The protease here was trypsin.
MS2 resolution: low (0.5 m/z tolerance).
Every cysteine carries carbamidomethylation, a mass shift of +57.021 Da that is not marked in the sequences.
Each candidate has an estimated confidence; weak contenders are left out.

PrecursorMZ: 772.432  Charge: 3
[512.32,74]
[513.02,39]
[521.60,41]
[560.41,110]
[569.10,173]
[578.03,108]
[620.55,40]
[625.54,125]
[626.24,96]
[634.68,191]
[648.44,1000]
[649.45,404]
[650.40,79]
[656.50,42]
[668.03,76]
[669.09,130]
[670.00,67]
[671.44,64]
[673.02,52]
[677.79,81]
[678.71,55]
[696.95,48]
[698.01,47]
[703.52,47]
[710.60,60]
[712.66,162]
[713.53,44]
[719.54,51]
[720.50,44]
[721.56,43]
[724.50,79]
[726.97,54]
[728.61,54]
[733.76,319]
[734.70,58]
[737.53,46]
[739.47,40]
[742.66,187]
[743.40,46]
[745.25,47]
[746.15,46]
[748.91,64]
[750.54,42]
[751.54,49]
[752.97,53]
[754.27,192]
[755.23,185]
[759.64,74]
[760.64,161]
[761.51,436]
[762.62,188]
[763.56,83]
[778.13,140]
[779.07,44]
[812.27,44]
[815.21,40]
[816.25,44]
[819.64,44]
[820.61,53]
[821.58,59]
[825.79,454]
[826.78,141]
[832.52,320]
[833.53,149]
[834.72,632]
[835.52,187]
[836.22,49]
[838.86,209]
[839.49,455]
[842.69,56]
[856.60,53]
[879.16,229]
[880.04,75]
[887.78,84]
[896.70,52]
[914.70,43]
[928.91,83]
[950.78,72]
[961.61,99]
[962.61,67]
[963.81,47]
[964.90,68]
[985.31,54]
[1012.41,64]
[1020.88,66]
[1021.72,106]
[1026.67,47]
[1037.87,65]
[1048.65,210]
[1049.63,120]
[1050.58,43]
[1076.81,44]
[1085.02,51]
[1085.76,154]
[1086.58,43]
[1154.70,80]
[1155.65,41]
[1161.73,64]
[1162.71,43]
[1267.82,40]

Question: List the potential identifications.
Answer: QLTNLDRVTILSEALPYLQK
Confidence: high, 99%

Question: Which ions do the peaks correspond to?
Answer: 648.44 (y5+), 834.72 (b15++), 825.79 (b15-H2O++), 761.51 (y6+), 649.45 (y5+ iso1), 832.52 (y7+), 1048.65 (y9+), 634.68 (b11++), 762.62 (y6+ iso1), 742.66 (b13++), 569.10 (b10-H2O++), 833.53 (y7+ iso1), 778.13 (b14++), 669.09 (b12-H2O++), 625.54 (b11-H2O++), 1049.63 (y9+ iso1), 578.03 (b10++), 961.61 (y8+), 677.79 (b12++), 1154.70 (b10+), 962.61 (y8+ iso1), 1161.73 (y10+), 1162.71 (y10+ iso1), 1155.65 (b10+ iso1), 1267.82 (b11+)

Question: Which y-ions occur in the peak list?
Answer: y5, y6, y7, y8, y9 and y10.

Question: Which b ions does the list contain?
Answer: b10, b11, b12, b13, b14 and b15.

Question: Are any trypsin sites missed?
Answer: Yes; the enzyme missed 1, after R7.